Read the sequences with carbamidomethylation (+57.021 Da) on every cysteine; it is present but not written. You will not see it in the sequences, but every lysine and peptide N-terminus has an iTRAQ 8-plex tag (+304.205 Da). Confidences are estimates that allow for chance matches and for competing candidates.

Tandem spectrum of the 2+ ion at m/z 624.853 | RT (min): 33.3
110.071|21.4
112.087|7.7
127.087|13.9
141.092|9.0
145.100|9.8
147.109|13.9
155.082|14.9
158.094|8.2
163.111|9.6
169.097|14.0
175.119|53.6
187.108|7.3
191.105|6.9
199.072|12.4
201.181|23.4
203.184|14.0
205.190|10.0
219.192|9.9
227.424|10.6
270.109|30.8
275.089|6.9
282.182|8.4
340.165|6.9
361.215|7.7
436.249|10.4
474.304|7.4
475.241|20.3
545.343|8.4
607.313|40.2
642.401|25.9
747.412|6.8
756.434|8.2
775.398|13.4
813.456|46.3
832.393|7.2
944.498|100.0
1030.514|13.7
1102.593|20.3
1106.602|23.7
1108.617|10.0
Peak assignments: y1 175.12, y3 361.22, y4 474.30, y5 545.34, y6 642.40, y7 756.43, y8 813.46, b1 436.25, b3 607.31, b5 775.40, y1-NH3 158.09, a5 747.41, internal-PAL 282.18, immonium R-NH3 112.09
Potential peptides:
* MGNPALSVR (99%)
PTMs: only the fixed ones; Chemical formula: C46[13C]7H93N16[15N]O15S; Calculated monoisotopic mass: 1247.6963 Da; Matched intensity: 36%; Bond coverage: 7 of 8; Observed mass: 1247.691 Da

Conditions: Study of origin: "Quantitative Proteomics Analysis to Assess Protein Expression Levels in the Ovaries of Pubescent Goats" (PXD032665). Sample organism: Capra hircus. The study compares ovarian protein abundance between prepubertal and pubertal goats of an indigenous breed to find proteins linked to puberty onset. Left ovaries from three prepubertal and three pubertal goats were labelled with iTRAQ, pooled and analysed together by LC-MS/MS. Experimental condition: strain: Anhui white goat; material: ovary; itraq mix: prepubertal and pubertal ovaries. Digestion of the proteins employed trypsin. The peptides were measured on Q Exactive HF.